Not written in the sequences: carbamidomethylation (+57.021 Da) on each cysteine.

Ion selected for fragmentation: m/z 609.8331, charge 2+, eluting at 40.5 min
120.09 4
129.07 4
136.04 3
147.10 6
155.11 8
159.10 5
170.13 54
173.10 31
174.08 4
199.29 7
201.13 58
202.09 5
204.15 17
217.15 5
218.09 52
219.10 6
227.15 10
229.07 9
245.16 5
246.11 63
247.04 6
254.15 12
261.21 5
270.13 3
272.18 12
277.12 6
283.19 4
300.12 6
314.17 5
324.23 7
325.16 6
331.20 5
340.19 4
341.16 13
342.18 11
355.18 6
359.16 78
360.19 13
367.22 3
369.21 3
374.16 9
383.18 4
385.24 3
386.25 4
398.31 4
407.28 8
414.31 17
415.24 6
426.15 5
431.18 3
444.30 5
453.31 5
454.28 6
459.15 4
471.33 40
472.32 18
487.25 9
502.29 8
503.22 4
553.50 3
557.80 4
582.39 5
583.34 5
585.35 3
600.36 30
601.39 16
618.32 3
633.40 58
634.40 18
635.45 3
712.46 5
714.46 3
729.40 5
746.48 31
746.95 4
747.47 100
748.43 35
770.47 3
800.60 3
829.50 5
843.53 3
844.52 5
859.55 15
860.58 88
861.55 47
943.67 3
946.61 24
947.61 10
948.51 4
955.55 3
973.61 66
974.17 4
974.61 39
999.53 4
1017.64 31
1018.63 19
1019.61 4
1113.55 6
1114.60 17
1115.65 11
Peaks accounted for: 147.10 (y1) | 204.15 (y2) | 414.31 (y4) | 471.33 (y5) | 600.36 (y6) | 747.47 (y7) | 374.16 (y7++) | 860.58 (y8) | 973.61 (y9) | 487.25 (y9++) | 246.11 (b2) | 359.16 (b3) | 472.32 (b4) | 453.31 (y5-H2O) | 582.39 (y6-H2O) | 729.40 (y7-H2O) | 843.53 (y8-NH3) | 955.55 (y9-H2O) | 229.07 (b2-NH3) | 341.16 (b3-H2O) | 218.09 (a2) | 331.20 (a3) | 444.30 (a4) | 120.09 (Imm-F) | 360.19 (b3 13C) | 415.24 (y4 13C) | 861.55 (y8 13C)
Shortlist:
* NMLLFEGPLGK: 99%
Matched intensity: 49%; Source protein: Large ribosomal subunit protein uL6 (rpl6, A9A5H9); Location: 26-36; Residues the ladder does not order: N1-M2, P8-L9

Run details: The sample was taken from Nitrosopumilus maritimus SCM1. Experimental condition: strain: SCM1; material: whole cells; medium: trace metal clean medium with 1 mM ammonia. enzyme=trypsin. Measurements were performed with Orbitrap Fusion as the instrument. Fragment m/z values are accurate only to about 0.5.